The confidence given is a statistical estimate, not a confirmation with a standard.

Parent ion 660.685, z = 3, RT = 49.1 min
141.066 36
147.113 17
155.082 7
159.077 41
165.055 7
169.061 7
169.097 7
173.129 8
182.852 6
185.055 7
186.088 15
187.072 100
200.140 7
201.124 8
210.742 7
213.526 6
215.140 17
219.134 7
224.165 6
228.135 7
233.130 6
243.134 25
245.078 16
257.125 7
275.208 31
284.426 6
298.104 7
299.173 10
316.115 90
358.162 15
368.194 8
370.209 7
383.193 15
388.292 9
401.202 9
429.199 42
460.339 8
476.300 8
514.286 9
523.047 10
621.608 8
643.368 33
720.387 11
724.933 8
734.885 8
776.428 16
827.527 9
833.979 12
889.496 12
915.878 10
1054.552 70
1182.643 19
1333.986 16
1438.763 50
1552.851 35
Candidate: ADELINAAKGSSNSYAIKK (0.99)
Modifications: none
Formula: C85H142N24O30
Calculated monoisotopic mass: 1979.0324 Da
Intensity explained: 65%
Bond coverage: 9 of 18
Source protein: Small ribosomal subunit protein uS7 (RPS5, P46782)
Protein positions: 174-192
Precursor neutral mass: 1979.033 Da
Order taken from the database: A1-D2, N6-A8, G10-A16
Fragment matches:
ion	m/z
y1	147.11
y2	275.21
y3	388.29
y10	1054.55
y11	1182.64
y14	1438.76
y15^2+	776.43
b2	187.07
b3	316.12
b4	429.20
b2-18	169.06
b3-18	298.10
a2	159.08
a4	401.20
internal-NA	186.09
internal-AK	200.14
internal-EL-28	215.14
internal-IN	228.14
internal-EL	243.13
internal-DE	245.08
internal-NAA	257.13
internal-INA	299.17
internal-DEL	358.16
internal-INAA	370.21

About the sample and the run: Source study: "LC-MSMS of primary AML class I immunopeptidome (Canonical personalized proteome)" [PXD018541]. Sampled organism(s): Homo sapiens. About 98 million thawed leukemic blasts were snap-frozen. MHC class I peptides were immunopurified and analysed by label-free LC-MS/MS on a Q Exactive HF, mostly in two technical replicates per sample. Recorded for this sample: material: leukemic blasts; clinical group: acute myeloid leukemia; extract: MHC class I peptides. Protease: none. Recorded on Q Exactive HF.